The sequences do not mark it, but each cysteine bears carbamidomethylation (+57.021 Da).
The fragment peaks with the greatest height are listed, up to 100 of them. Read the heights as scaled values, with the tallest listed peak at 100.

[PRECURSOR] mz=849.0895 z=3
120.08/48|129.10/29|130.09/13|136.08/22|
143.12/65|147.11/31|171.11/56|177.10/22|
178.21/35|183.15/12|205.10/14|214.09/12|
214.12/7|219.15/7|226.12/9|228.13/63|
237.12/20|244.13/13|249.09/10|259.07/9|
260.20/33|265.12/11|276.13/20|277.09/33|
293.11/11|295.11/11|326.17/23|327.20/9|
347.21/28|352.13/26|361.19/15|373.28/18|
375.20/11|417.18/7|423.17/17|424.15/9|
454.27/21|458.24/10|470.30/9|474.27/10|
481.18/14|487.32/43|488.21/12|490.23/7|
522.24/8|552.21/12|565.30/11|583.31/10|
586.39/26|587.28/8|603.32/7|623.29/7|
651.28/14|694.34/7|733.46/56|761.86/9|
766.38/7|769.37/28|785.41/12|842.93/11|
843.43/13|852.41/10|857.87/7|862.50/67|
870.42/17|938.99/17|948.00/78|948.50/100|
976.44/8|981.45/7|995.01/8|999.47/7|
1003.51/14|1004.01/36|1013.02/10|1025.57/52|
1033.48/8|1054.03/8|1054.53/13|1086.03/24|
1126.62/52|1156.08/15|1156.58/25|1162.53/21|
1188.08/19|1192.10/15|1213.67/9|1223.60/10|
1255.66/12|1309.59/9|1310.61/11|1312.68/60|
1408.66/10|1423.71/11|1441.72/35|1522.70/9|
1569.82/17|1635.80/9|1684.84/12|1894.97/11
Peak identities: y1 (147.11) | y2 (260.20) | y3 (373.28) | y4 (487.32) | y5 (586.39) | y6 (733.46) | y7 (862.50) | y8 (1025.57) | y9 (1126.62) | y10 (1255.66) | y11 (1312.68) | y12 (1441.72) | y13 (1569.82) | y13++ (785.41) | y14 (1684.84) | y14++ (842.93) | y16 (1894.97) | y16++ (948.00) | y18++ (1086.03) | y20++ (1188.08) | y21++ (1223.60) | b2 (171.11) | b3 (228.13) | b4 (375.20) | b5 (522.24) | b6 (651.28) | b9 (976.44) | y1-H2O (129.10) | y1-NH3 (130.09) | y4-NH3 (470.30) | y12-H2O (1423.71) | y16-H2O++ (938.99) | y17-H2O++ (1003.51) | y18-CH4SO++ (1054.03) | y20-CH4SO++ (1156.08) | b5-CH4SO (458.24) | b6-CH4SO (587.28) | a2 (143.12) | a4 (347.21) | a6 (623.29) | int. GF-CO (177.10) | int. GF (205.10) | int. VN (214.12) | int. TY-CO (237.12) | int. DK (244.13) | int. M(+15.99)E-CO (249.09) | int. M(+15.99)E-H2O (259.07) | int. TY (265.12) | int. AGF (276.13) | int. M(+15.99)E (277.09) | int. YE (293.11) | int. FM(+15.99) (295.11) | int. PLD (326.17) | int. VNL (327.20) | int. GFM(+15.99) (352.13) | int. FVN (361.19) | int. AGFM(+15.99) (423.17) | int. FM(+15.99)E (424.15) | int. PLDK (454.27) | int. FVNL (474.27) | int. GFM(+15.99)E (481.18) | int. EFVN (490.23) | int. PLDKE (583.31) | imm F (120.08) | imm Y (136.08) | y14++ isotope (843.43) | y16++ isotope (948.50) | y18-CH4SO++ isotope (1054.53) | y20-CH4SO++ isotope (1156.58)
Proposed peptide: VAGFM(+15.99)EPLDKEGETYEFVNLIK
P(correct): 0.99
Elemental formula: C116H177N25O37S | Calculated mass: 2544.2458 Da | Error: +0.3 ppm | Intensity explained: 81% | Cleavages seen: 20 of 21 | Measured neutral mass: 2544.247 Da

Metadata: Species: Borreliella burgdorferi. Sample details: run type: fraction series; strain: B31-5A4; extract: total proteome, high pH reversed-phase fractionation; fraction: fraction 4.